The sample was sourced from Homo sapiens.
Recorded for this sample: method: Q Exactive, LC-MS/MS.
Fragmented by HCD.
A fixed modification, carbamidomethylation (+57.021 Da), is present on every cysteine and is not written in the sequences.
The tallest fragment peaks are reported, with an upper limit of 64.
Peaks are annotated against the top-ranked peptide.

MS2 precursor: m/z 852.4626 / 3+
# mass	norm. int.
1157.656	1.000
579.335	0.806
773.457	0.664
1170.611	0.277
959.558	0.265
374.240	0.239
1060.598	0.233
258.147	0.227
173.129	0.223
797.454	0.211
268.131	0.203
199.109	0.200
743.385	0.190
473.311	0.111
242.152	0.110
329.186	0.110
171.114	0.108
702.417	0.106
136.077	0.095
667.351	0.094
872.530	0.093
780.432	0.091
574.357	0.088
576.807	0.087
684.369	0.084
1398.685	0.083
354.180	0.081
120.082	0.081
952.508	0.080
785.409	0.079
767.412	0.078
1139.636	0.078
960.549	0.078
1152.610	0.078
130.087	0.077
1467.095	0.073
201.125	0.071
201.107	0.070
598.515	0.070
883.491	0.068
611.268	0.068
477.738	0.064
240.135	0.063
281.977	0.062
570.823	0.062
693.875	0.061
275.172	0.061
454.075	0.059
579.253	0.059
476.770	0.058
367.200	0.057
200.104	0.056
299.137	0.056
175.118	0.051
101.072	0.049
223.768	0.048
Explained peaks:
1157.656  y11
579.335  y11++
773.457  y7
1170.611  b13
959.558  y9
374.240  y3
1060.598  y10
258.147  b3
173.129  a2
797.454  b8
199.109  int PT
473.311  y4
242.152  int LQ
329.186  b4
171.114  int LG
702.417  y6
667.351  b7-NH3
872.530  y8
780.432  b8-NH3
574.357  y5
684.369  b7
1398.685  b15
952.508  b10-NH3
785.409  y16-NH3++
1139.636  y11-H2O
1152.610  b13-H2O
130.087  y1-NH3
201.125  b2
240.135  b3-H2O
570.823  y11-NH3++
275.172  y2
200.104  int AQ
299.137  int GSGP
101.072  imm Q
Putative IDs:
1. SLGALQNLTAGSGPMPTSVAQTVVQK [very high]
PTMs: none; Chemical formula: C109H187N31O37S; Share of listed intensity explained: 78%; Protein's organism: Homo sapiens; Residues the ladder does not order: S1-L2, L5-N7, T9-G13, P14-M15, Q25-K26